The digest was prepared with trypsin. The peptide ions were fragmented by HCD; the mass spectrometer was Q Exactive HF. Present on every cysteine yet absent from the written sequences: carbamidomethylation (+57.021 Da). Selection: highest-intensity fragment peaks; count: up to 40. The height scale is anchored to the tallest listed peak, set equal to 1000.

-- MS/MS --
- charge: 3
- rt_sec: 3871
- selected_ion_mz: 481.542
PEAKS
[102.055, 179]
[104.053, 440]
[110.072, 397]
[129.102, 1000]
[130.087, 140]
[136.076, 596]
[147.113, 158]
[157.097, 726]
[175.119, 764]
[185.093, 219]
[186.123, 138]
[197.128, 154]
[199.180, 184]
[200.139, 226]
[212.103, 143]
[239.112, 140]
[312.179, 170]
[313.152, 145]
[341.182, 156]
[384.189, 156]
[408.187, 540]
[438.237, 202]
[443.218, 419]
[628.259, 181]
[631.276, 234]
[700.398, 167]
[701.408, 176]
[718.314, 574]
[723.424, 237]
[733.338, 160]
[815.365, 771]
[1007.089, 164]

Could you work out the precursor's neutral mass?
Neutral mass: 1441.604 Da; formula: (m/z − 1.00728) × 3.

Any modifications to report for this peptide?
Modifications to report: none.

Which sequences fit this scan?
1. SPNEEAPSGMMHR (confidence 99%)

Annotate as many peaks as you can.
{"y7": 815.37, "y1": 175.12, "a2": 157.10, "y6": 718.31, "y7++": 408.19, "M immonium": 104.05, "y3": 443.22, "H immonium": 110.07, "y5": 631.28, "b2": 185.09, "b6": 628.26, "E immonium": 102.06, "y2": 312.18, "int APSG": 313.15, "int PN": 212.10}

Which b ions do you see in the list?
b2 and b6.